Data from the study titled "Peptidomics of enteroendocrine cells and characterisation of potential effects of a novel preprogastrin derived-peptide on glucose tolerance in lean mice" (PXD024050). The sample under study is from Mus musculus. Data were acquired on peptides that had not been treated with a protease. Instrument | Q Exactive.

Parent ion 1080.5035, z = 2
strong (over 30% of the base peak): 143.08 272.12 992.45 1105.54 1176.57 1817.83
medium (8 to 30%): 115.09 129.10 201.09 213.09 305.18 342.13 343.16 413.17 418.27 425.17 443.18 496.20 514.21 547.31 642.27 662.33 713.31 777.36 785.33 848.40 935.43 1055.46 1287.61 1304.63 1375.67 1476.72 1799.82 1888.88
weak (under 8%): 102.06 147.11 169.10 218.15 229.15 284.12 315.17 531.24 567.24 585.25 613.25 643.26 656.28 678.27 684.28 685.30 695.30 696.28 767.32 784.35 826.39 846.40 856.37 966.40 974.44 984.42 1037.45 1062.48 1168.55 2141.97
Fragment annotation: y1 = 147.11; y2 = 218.15; y3 = 305.18; y4 = 418.27; y5 = 547.31; y6 = 662.33; y7 = 777.36; y8 = 848.40; y9 = 935.43; y10 = 992.45; y11 = 1105.54; y12 = 1176.57; y13 = 1304.63; y14 = 1375.67; y15 = 1476.72; y18 = 1817.83; y19 = 1888.88; b2 = 143.08; b3 = 272.12; b4 = 343.16; b7 = 684.28; b8 = 785.33; b9 = 856.37; b10 = 984.42; b11 = 1055.46; b12 = 1168.55; y1-H2O = 129.10; y10-H2O = 974.44; y13-NH3 = 1287.61; y18-H2O = 1799.82; b8-H2O = 767.32; b11-H2O = 1037.45; a2 = 115.09; a4 = 315.17; a7 = 656.28; int(AP) = 169.10; int(AE) = 201.09; int(PD) = 213.09; int(APD) = 284.12; int(PDE) = 342.13; int(EAPD) = 413.17; int(PDET) = 443.18; int(PDETA) = 514.21; int(PDETAQ) = 642.27; imm. E = 102.06
Putative peptide: AAEAPDETAQALGSADDELSAK
ID confidence: 99%
Modified residues: none; Molecular formula: C88H142N24O39; Theoretical neutral mass: 2158.9866 Da; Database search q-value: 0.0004